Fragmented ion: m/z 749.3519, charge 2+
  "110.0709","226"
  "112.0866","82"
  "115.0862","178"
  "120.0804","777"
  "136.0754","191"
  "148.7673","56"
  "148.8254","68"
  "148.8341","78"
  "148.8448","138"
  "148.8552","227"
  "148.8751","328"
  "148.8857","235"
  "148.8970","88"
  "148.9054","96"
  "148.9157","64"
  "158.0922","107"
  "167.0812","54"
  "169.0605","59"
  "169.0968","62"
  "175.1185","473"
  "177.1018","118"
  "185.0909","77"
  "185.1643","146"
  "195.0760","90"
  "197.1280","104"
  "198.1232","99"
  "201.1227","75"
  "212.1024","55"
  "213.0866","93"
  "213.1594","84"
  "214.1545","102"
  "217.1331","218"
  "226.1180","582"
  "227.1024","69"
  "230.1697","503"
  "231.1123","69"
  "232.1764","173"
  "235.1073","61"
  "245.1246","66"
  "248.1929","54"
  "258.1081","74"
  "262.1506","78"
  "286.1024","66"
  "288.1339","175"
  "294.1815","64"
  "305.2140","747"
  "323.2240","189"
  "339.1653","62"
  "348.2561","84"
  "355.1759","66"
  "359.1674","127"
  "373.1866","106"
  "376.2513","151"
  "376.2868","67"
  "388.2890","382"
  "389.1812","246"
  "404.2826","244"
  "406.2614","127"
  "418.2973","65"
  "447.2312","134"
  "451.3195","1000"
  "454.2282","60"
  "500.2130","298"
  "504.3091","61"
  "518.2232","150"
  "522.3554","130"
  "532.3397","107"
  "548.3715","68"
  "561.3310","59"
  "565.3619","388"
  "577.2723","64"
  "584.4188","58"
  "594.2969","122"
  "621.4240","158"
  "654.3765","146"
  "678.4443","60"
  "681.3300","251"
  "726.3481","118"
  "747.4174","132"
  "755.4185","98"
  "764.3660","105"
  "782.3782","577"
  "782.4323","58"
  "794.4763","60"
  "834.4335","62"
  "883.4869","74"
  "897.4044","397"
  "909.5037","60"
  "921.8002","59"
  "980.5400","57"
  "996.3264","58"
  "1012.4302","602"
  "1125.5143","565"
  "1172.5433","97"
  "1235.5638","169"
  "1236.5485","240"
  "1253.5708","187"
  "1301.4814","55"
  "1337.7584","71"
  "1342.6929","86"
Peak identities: 112.0866 imm. R-NH3; 120.0804 imm. F; 158.0922 y1-NH3; 175.1185 y1; 217.1331 a2; 245.1246 b2; 262.1506 y2; 355.1759 b3-H2O; 359.1674 y3-NH3; 373.1866 b3; 447.2312 y4; 454.2282 int. PQLD; 577.2723 y5-NH3; 594.2969 y5; 681.3300 y6; 764.3660 y7-H2O; 782.3782 y7; 897.4044 y8; 1012.4302 y9; 1125.5143 y10; 1235.5638 y11-H2O; 1236.5485 b11; 1253.5708 y11
Candidate: FPQLDDTSFANSR
Reliability: 99%
Modifications: none
Elemental formula: C65H96N18O23
Monoisotopic mass: 1496.6896 Da
Bond coverage: 10 of 12
From protein: Fatty acid synthase (Fasn, P19096)
Residues: 1705-1717
Observed mass: 1496.689 Da
Stretches of unproven order: F1-P2, A10-N11

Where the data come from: The biological source of the sample is Mus musculus. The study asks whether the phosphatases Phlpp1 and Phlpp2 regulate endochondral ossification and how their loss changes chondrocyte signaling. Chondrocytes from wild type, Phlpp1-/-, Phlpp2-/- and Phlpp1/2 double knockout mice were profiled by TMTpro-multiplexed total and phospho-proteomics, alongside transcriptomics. The sample: material: chondrocytes; extract: total protein (unenriched); fraction: 02. Proteins were digested with trypsin. Data were collected on Orbitrap Fusion Lumos.